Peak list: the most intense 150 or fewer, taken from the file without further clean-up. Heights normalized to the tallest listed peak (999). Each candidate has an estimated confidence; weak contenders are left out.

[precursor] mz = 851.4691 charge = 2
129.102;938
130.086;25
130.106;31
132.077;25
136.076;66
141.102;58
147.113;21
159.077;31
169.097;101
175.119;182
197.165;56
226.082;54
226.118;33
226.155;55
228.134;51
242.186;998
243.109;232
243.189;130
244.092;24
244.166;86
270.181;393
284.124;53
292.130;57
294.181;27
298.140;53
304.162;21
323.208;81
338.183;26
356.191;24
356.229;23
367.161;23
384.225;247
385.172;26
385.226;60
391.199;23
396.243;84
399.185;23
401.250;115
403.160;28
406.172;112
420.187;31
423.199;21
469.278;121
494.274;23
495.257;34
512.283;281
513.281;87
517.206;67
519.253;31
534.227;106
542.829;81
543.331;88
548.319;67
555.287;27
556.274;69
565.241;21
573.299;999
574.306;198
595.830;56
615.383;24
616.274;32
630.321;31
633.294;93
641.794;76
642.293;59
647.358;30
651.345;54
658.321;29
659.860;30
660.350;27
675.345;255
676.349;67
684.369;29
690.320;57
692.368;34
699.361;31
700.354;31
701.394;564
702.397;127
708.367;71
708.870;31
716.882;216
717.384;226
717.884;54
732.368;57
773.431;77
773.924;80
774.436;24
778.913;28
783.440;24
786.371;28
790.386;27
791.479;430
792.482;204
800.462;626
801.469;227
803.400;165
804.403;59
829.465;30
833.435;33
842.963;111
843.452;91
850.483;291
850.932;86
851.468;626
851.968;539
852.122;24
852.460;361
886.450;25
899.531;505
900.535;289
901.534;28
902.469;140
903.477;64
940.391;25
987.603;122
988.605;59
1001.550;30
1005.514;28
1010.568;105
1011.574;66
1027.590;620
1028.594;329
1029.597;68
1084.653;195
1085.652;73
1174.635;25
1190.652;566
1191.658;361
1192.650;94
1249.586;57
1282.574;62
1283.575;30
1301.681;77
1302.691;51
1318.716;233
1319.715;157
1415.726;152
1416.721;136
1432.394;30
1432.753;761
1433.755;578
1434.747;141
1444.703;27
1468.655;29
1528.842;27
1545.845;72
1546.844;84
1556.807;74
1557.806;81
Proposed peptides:
  (cam)-VINQYQVVKPTAER 60%
Measured neutral mass: 1700.924 Da
Annotated peaks: 129.102 -> a1, 130.106 -> a1 M+1, 136.076 -> imm. Y, 175.119 -> y1, 226.155 -> internal-KP, 228.134 -> internal-IN, 242.186 -> a2, 243.109 -> internal-NQ, 243.189 -> a2 M+1, 270.181 -> b2, 292.130 -> internal-QY, 304.162 -> y2, 356.191 -> internal-INQ, 356.229 -> a3, 384.225 -> b3, 385.226 -> b3 M+1, 391.199 -> internal-YQV, 399.185 -> internal-PTAE, 406.172 -> internal-NQY, 420.187 -> internal-QYQ, 494.274 -> b4-18, 495.257 -> b4-17, 512.283 -> b4, 519.253 -> internal-INQY, 534.227 -> internal-NQYQ, 555.287 -> y5-18, 556.274 -> y5-17, 573.299 -> y5, 574.306 -> y5 M+1, 595.830 -> y10(2+), 651.345 -> y11-17(2+), 658.321 -> b5-17, 659.860 -> y11(2+), 675.345 -> b5, 676.349 -> b5 M+1, 684.369 -> y6-17, 701.394 -> y6, 702.397 -> y6 M+1, 708.367 -> y12-17(2+), 708.870 -> y12-17(2+) M+1, 716.882 -> y12(2+), 717.384 -> y12(2+) M+1, 717.884 -> y12(2+) M+2, 783.440 -> y7-17, 786.371 -> b6-17, 800.462 -> y7, 801.469 -> y7 M+1, 803.400 -> b6, 804.403 -> b6 M+1, 842.963 -> parent-17(2+), 851.468 -> parent(2+), 851.968 -> parent(2+) M+1, 899.531 -> y8, 900.535 -> y8 M+1, 901.534 -> y8 M+2, 902.469 -> b7, 903.477 -> b7 M+1, 1001.550 -> b8, 1010.568 -> y9-17, 1011.574 -> y9-17 M+1, 1027.590 -> y9, 1028.594 -> y9 M+1, 1029.597 -> y9 M+2, 1190.652 -> y10, 1191.658 -> y10 M+1, 1301.681 -> y11-17, 1302.691 -> y11-17 M+1, 1318.716 -> y11, 1319.715 -> y11 M+1, 1415.726 -> y12-17, 1416.721 -> y12-17 M+1, 1432.753 -> y12, 1433.755 -> y12 M+1, 1434.747 -> y12 M+2, 1545.845 -> y13, 1546.844 -> y13 M+1

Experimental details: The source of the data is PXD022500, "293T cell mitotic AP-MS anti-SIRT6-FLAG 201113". The sample was prepared from Homo sapiens. The peptides result from digestion with trypsin. Fragment spectra were generated by HCD and measured on Q Exactive HF.